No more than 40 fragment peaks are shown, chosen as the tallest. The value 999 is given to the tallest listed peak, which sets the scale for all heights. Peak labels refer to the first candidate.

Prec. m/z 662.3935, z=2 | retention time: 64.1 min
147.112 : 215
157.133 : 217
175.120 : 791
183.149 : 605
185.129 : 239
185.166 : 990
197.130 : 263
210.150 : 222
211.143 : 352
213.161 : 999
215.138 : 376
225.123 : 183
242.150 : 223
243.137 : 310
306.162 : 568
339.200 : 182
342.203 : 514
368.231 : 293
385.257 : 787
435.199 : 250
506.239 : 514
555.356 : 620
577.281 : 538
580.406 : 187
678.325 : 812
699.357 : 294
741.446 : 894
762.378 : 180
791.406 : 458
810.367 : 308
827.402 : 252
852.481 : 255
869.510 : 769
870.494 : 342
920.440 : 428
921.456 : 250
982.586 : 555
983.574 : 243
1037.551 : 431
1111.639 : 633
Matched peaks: 175.120 = y(1), 385.257 = y(3), 555.356 = y(5), 741.446 = y(6), 869.510 = y(7), 982.586 = y(8), 1111.639 = y(9), 213.161 = b(2), 342.203 = b(3), 368.231 = y(3)-NH3, 852.481 = y(7)-NH3, 185.166 = a(2), 183.149 = internal-IP-CO, 211.143 = internal-IP, 215.138 = internal-LE-CO, 225.123 = internal-LE-H2O, 242.150 = internal-IQ, 243.137 = internal-LE
Proposed peptide: VLEIQWGIPIR
Probability correct: 0.99
Modified residues: none | Intensity explained: 58% | Backbone bonds with an ion: 7 of 10 | Observed mass: 1322.772 Da
Probably mixed in: IASEMAYEAVELTAAEMR (3+, m/z 662.31): 185.129 = b(2), 306.162 = y(2), 506.239 = y(4), 577.281 = y(5), 678.325 = y(6), 791.406 = y(7)

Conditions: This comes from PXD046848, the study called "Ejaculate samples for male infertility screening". Sample source (organism): Homo sapiens. The sample: material: spermatozoa; clinical group: healthy normozoospermic fertile. enzyme=trypsin. MS instrument: Q Exactive HF.